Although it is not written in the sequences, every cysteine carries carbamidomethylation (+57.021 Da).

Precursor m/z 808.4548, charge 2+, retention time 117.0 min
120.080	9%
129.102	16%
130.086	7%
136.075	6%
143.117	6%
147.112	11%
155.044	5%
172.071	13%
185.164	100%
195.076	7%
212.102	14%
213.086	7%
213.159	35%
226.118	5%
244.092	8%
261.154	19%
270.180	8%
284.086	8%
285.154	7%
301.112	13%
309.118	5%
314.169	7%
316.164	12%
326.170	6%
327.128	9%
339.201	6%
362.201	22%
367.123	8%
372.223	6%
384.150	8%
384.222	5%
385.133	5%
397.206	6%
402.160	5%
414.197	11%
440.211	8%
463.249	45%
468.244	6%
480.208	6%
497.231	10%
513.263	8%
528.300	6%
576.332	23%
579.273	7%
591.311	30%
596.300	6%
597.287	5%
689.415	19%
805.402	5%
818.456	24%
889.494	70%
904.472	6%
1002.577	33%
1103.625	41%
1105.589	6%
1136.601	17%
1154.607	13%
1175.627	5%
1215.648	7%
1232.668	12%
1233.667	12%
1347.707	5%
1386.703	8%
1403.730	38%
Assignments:
y(1): 147.11
y(2): 261.15
y(3): 362.20
y(4): 463.25
y(5): 576.33
y(6): 689.42
y(7): 818.46
y(8): 889.49
y(9): 1002.58
y(10): 1103.63
y(11): 1232.67
y(13): 1403.73
b(2): 213.16
b(3): 270.18
b(4): 384.22
b(5): 513.26
y(1)-H2O: 129.10
y(1)-NH3: 130.09
y(11)-NH3: 1215.65
y(13)-NH3: 1386.70
b(6)-H2O: 596.30
b(6)-NH3: 597.29
a(2): 185.16
internal-GN: 172.07
internal-NE: 244.09
internal-LGN: 285.15
internal-GNE: 301.11
internal-IAE: 314.17
internal-GNET: 402.16
internal-LGNE: 414.20
y(11) isotope: 1233.67
Best hit: VLGNETIAELLTTNK
Certainty: high, 90%
Not ruled out: none found
Elemental formula: C70H122N18O25
Calculated mass: 1614.8829 Da
Explained intensity: 70%
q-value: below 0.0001
Neutral mass: 1614.895 Da
Stretches of unproven order: V1-L2
Further peaks fit a co-eluting peptide: NPDLASLVVDPEFAK (2+), giving b(2) 212.10, b(3) 327.13, b(4) 440.21, y(5) 591.31, y(7) 805.40, y(8) 904.47, y(11) 1175.63

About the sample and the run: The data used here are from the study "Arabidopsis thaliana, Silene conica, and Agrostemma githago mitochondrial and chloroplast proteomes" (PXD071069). Sample details: organism: Arabidopsis thaliana; strain: Col-0; material: purified chloroplasts from rosette leaves; time: about 9 weeks after sowing; medium: potting mix, short day (10 h light); extract: PreOmics iST lysis, S-trap tryptic digest. Peptides were generated by digestion with trypsin. Mass spectrometer: Q Exactive HF. Fragmentation method: HCD.